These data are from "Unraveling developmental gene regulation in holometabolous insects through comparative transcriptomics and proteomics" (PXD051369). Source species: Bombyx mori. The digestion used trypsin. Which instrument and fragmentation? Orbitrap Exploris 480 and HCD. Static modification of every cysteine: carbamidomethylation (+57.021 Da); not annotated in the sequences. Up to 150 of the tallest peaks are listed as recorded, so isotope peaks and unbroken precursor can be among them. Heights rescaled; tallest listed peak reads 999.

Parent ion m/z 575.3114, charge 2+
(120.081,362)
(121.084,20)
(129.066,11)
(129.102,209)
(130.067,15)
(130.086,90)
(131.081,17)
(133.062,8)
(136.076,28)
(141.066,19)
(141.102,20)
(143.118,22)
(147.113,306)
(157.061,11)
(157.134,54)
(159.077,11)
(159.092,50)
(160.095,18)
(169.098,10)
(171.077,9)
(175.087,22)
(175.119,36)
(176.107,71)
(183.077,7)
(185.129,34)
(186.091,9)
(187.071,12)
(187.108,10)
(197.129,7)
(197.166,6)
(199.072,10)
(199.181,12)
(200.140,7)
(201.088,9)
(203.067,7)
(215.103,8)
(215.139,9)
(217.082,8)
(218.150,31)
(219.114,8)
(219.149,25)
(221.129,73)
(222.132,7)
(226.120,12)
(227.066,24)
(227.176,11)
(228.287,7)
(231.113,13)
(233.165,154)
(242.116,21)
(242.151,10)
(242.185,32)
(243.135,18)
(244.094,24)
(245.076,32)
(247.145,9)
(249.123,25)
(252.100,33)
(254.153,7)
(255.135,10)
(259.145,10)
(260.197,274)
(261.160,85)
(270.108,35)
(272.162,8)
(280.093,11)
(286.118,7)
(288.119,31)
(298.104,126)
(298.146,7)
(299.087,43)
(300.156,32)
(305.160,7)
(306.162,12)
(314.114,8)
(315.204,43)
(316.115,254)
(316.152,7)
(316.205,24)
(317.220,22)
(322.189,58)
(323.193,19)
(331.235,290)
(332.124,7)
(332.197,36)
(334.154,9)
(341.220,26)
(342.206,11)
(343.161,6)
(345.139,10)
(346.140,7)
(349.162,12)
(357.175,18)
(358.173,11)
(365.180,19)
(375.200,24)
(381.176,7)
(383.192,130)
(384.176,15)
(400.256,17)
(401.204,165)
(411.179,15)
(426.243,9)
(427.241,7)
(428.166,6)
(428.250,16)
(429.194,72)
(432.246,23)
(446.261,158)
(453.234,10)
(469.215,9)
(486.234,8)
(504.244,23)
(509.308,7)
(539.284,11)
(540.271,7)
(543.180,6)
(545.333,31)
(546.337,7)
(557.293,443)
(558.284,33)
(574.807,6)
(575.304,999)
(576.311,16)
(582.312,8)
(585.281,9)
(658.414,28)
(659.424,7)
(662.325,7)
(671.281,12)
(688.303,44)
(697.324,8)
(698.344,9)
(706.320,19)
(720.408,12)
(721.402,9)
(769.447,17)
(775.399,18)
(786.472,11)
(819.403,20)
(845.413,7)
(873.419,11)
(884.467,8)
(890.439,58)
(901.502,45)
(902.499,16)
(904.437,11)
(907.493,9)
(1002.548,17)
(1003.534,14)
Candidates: {"FTDQLLDVAK": "99%"}
Chemical formula: C52H84N12O17
Matched intensity: 22%
Cleavages seen: 9 of 9
From protein: Nuclear pore complex protein Nup205 (A0A8R2M2J1)
Protein positions: 1823-1832
Measured neutral mass: 1148.608 Da
Order taken from the database: none
Ion assignments:
147.113 y1
218.150 y2
317.220 y3
432.246 y4
545.333 y5
658.414 y6
786.472 y7
901.502 y8
1002.548 y9
249.123 b2
129.102 y1-H2O
130.086 y1-NH3
200.140 y2-H2O
769.447 y7-NH3
884.467 y8-NH3
231.113 b2-H2O
221.129 a2
342.206 internal LLD
345.139 internal TDQ
357.175 internal DQL
120.081 imm. F
121.084 imm. F+i
222.132 a2+i
546.337 y5+i
902.499 y8+i